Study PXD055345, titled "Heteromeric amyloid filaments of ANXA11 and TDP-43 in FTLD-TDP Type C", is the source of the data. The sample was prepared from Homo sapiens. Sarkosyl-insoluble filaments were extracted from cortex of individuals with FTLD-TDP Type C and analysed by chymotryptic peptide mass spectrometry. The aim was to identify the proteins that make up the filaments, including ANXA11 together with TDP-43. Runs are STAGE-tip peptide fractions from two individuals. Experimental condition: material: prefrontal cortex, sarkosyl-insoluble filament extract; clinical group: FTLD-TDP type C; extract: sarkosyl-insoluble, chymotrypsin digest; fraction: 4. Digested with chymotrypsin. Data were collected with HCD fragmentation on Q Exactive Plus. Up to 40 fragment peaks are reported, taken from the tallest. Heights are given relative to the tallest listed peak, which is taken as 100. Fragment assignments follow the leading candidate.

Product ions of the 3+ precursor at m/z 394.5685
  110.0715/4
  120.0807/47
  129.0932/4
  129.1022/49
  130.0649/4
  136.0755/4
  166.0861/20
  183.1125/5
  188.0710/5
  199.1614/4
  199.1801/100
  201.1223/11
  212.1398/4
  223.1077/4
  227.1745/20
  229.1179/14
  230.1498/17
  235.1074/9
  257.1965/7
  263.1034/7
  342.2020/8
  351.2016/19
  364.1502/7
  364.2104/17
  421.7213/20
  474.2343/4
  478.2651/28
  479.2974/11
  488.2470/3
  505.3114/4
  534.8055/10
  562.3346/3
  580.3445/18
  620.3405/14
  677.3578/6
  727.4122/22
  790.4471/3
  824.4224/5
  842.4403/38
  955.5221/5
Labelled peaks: y1 +F = 166.0861, y2 +G = 223.1077, y3 +K = 351.2016, y4 +K = 479.2974, y5 +T = 580.3445, y6 +F = 727.4122, y6^2 = 364.2104, y7 +D = 842.4403, y7^2 = 421.7213, y8 +I = 955.5221, y8^2 = 478.2651, y9^2 +L = 534.8055, b2 +IL = 227.1745, y5-H2O = 562.3346, y7-H2O = 824.4224, a2 = 199.1801, internal ID-CO = 201.1223, internal TK-H2O = 212.1398, internal ID = 229.1179, internal TK = 230.1498, internal DF-CO = 235.1074, internal KK = 257.1965, internal DF = 263.1034, internal LID = 342.2020, internal DFT = 364.1502, internal FTKK = 505.3114, imm(F) = 120.0807
Rank 1: ILIDFTKKGF
Posterior probability: 0.99
Formula: C58H92N12O14
Mass error: -1.6 ppm
Cleavages seen: 9 of 9
Precursor neutral mass: 1180.684 Da
Cleavage: one end was not made by the enzyme